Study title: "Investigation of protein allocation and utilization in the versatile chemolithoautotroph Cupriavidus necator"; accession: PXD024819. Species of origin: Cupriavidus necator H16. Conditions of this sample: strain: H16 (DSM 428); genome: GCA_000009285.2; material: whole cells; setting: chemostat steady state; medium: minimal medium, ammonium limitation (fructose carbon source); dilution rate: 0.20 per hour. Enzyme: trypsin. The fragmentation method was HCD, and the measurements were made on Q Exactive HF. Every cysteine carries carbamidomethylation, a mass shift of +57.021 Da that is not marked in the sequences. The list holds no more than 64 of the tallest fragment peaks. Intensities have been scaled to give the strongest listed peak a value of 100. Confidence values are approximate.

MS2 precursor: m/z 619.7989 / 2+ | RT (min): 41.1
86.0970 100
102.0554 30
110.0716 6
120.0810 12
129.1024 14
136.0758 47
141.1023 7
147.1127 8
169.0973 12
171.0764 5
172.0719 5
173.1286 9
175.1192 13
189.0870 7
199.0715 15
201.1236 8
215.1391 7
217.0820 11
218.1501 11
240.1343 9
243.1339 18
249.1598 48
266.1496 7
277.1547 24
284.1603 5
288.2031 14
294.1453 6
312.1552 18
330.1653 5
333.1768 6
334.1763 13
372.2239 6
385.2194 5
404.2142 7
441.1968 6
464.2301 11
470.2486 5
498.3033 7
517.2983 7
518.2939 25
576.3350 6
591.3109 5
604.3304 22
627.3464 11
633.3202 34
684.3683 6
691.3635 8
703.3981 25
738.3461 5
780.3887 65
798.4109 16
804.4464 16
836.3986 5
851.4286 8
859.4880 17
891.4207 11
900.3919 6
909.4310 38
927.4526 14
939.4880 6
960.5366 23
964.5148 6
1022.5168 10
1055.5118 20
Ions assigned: 175.1192: y1, 288.2031: y2, 518.2939: y4, 633.3202: y5, 780.3887: y6, 909.4310: y7, 1022.5168: y8, 217.0820: b2, 330.1653: b3, 891.4207: y7-H2O, 199.0715: b2-H2O, 312.1552: b3-H2O, 441.1968: b4-H2O, 102.0554: a1, 189.0870: a2, 173.1286: internal SL-CO, 201.1236: internal SL, 215.1391: internal LE-CO, 243.1339: internal LE, 86.0970: L/I immonium, 120.0810: F immonium
Top hit: ESLEFDTEIR
Confidence: near certain, 99%
Molecular formula: C53H83N13O21
Bond coverage: 7 of 9
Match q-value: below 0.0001
From protein: Carbamoyl dehydratase HypE (hypE, P31905)
Protein positions: 200-209
Taxon: Cupriavidus necator
Observed mass: 1237.583 Da
Likely interfering peptide: LYGVIDTQLSK [z=2] - 147.1127: y1, 277.1547: b2, 334.1763: b3, 576.3350: y5, 691.3635: y6, 804.4464: y7, 960.5366: y9